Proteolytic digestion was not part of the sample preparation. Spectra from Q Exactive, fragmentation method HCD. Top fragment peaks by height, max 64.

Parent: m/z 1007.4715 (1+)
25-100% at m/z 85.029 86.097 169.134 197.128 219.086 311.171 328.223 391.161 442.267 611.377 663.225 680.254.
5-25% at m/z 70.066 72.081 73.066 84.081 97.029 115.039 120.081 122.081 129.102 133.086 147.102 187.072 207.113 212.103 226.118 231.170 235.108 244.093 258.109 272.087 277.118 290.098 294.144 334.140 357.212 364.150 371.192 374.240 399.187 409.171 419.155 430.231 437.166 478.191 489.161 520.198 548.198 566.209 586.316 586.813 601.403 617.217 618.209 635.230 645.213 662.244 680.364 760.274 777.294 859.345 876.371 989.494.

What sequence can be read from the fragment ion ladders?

The precursor sits at m/z 1007.4715 with charge 1+, so the neutral mass is 1006.464 Da.

y ions in order from the C-terminus, measured from water plus a proton (19.018):
y2 231.170: +212.152 = possibly L/I + V (order not shown)
y3 328.223: +97.053 = P
y4 442.267: +114.044 = N
What remains between the final y ion and the whole peptide (MH+)? 565.20 = a gap, not read here

b fragments, read from the N-terminus, starting with one proton (1.007):
b(n) 290.098: +289.091 = possibly C + W (order not shown)
b(n) 437.166: +147.068 = F
b(n) 566.209: +129.043 = E
b(n) 680.254: +114.045 = N
b(n) 876.371: +196.117 = possibly P + V (order not shown)
Delta mass, final b ion to full peptide (MH+ minus water): 113.09 = L/I

Given the precursor mass, the b ion at 876.371 and the y ion at 231.170 break bonds that are 99.06 apart: V

Result: [289.091]FENPVL, incomplete where a mass is shown. Mass does not tell L from I, so L stands for either.

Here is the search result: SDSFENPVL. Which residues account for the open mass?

SDS weighs 289.091, for the gap of 289.091.
Total: 1006.461 Da calculated, 1006.464 Da from the precursor.

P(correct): 99%
Peak annotations:
328.22 → y3
442.27 → y4
663.23 → b6-17
680.25 → b6
86.10 → imm L/I
311.17 → internal NPV
391.16 → internal FEN
566.21 → b5
419.16 → b4-18
120.08 → imm F
548.20 → b5-18
70.07 → imm P
662.24 → b6-18
72.08 → imm V
364.15 → internal SFE
876.37 → b8
478.19 → internal SFEN
290.10 → b3
231.17 → y2
859.35 → b8-17
437.17 → b4
409.17 → a4
760.27 → b7-17